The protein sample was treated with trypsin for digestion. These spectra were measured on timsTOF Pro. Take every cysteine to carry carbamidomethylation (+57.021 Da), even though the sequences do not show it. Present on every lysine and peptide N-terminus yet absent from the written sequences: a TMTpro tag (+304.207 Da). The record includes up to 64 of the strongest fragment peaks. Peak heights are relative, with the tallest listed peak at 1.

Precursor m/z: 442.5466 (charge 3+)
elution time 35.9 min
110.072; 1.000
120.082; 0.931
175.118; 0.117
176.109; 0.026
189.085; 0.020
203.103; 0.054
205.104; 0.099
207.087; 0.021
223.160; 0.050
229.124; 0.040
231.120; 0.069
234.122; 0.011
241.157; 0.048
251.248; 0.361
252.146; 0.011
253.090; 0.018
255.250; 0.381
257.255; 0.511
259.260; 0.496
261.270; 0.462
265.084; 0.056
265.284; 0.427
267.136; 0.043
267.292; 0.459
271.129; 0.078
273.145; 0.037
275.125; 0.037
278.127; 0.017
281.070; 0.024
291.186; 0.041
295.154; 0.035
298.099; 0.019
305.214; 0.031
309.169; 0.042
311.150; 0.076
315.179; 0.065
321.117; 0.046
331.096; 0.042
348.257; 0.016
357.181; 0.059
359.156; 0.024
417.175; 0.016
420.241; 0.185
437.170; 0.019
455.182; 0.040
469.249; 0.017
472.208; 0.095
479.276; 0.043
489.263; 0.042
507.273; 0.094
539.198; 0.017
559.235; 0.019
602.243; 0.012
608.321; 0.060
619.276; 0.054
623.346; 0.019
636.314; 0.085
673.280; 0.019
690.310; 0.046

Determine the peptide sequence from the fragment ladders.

A precursor at m/z 442.5466 with charge 3+ means a neutral mass of 1324.618 Da.

y ladder from the C-terminus, baseline water + proton = 19.018:
y1 175.118: +156.100 = R
y3 472.208: +297.090 = maybe C(+57.02) + H; order not shown
y4 619.276: +147.068 = F
y5 690.310: +71.034 = A
Mass difference, last y ion to MH+: 635.32 = a gap, not read here

Series: b; read from: N-terminus; start: a proton (1.007):
b1 420.241: +419.234 = D with the terminal +304.21
b2 507.273: +87.032 = S
b3 636.314: +129.041 = E

These steps get as far as DSEAF<297.090>R, leaving the gaps open.

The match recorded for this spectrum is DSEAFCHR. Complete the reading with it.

297.090 Da is C(+57.02)H, whose residues add up to 297.090.
Whole peptide: calculated 1324.615 Da, measured 1324.618.

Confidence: confident, 99%
Ions assigned:
175.118 y(1)
472.208 y(3)
619.276 y(4)
690.310 y(5)
420.241 b(1)
507.273 b(2)
636.314 b(3)
295.154 y(2)-NH3
455.182 y(3)-NH3
673.280 y(5)-NH3
489.263 b(2)-H2O
479.276 a(2)
608.321 a(3)
110.072 imm(H)
120.082 imm(F)
305.214 cleaved tag